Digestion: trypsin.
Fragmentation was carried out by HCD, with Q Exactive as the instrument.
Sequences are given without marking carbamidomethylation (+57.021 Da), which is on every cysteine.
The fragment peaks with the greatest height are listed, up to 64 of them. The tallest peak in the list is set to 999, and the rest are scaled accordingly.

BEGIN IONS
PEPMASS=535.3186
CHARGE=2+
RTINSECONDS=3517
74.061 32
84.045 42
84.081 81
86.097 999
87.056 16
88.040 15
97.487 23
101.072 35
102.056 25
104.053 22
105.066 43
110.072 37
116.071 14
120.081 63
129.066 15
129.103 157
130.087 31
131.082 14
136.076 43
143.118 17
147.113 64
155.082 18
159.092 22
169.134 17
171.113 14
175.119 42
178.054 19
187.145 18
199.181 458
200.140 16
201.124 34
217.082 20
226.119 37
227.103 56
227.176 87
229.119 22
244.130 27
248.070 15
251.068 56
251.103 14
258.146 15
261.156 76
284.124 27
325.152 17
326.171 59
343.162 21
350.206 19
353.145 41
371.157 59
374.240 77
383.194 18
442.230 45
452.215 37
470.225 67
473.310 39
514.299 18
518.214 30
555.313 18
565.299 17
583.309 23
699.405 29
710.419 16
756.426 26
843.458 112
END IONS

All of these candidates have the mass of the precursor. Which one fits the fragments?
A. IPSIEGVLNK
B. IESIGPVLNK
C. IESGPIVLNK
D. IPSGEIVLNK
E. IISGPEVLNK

E

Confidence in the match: confident
Peak annotations: 84.05 immonium E-H2O, 84.08 immonium K-NH3, 86.10 immonium L/I, 87.06 immonium N, 102.06 immonium E, 129.10 y(1)-H2O, 130.09 y(1)-NH3, 147.11 y(1), 155.08 internal GP, 199.18 a(2), 201.12 internal IS, 227.10 internal PE, 227.18 b(2), 229.12 internal EV, 244.13 y(2)-NH3, 258.15 internal ISG, 261.16 y(2), 284.12 internal GPE, 326.17 internal PEV, 350.21 y(6)²⁺, 371.16 internal SGPE, 374.24 y(3), 383.19 internal GPEV, 473.31 y(4), 699.41 y(6), 756.43 y(7), 843.46 y(8)